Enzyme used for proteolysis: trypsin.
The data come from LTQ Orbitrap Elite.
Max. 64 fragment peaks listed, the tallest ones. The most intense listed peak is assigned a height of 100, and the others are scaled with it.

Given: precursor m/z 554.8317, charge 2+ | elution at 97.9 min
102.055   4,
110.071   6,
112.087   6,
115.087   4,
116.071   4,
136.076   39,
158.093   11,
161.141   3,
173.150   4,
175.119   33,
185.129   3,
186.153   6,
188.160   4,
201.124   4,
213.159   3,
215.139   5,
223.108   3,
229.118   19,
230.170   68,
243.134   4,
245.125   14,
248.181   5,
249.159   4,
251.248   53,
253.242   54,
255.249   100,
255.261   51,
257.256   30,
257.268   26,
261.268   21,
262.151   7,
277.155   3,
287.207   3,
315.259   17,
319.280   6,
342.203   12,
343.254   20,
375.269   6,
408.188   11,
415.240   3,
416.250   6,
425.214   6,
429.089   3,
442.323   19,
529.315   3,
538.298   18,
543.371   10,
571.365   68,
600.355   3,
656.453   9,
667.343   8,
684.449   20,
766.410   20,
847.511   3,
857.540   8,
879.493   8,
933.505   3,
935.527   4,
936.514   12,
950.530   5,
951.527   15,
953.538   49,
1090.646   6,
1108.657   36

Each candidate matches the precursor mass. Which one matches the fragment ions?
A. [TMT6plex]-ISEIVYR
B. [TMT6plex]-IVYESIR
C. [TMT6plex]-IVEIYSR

Best fit: C
b and y ions that find a matching peak: 3 for A, 5 for B and 11 for C.

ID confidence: 99%
Identified fragments:
102.055: immonium E
112.087: immonium R-NH3
136.076: immonium Y
158.093: y1-NH3
175.119: y1
230.170: cleaved tag
245.125: y2-NH3
262.151: y2
315.259: a1
342.203: int. VEI
343.254: b1
408.188: y3-NH3
425.214: y3
442.323: b2
538.298: y4
543.371: a3
571.365: b3
656.453: a4
667.343: y5
684.449: b4
766.410: y6
847.511: b5
1108.657: parent